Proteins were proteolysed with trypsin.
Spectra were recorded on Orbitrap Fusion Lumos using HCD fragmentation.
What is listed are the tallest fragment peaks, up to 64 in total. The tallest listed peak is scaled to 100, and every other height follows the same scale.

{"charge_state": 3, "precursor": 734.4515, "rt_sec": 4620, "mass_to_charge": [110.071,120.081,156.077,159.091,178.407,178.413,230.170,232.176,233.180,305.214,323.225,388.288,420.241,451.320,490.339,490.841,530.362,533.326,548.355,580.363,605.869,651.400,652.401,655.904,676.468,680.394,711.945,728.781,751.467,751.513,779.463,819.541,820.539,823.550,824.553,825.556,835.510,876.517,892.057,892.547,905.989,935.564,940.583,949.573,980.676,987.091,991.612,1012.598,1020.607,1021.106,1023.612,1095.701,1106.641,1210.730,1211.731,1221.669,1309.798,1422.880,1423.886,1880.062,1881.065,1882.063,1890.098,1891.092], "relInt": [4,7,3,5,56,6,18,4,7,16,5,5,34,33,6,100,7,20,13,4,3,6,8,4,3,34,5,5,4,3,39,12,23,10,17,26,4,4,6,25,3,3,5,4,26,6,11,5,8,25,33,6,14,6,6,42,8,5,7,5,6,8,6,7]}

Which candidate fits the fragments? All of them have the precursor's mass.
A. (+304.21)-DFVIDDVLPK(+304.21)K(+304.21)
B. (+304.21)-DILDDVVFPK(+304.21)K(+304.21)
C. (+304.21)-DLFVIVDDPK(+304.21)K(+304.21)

Option C: (+304.21)-DLFVIVDDPK(+304.21)K(+304.21). Matched b and y ions stand at 8 for A, 6 for B and 18 for C.

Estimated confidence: 99%
Peak annotations:
120.081	immonium F
305.214	cleaved tag
420.241	b1
451.320	y1
490.841	y3^2
530.362	internal PK(+304.21)
533.326	b2
548.355	y4^2
605.869	y5^2
652.401	a3
680.394	b3
711.945	y7^2
728.781	precursor-NH3^3
751.467	a4
779.463	b4
892.547	b5
980.676	y3
991.612	b6
1095.701	y4
1106.641	b7
1210.730	y5
1211.731	y5 iso1
1221.669	b8
1309.798	y6
1422.880	y7
1423.886	y7 iso1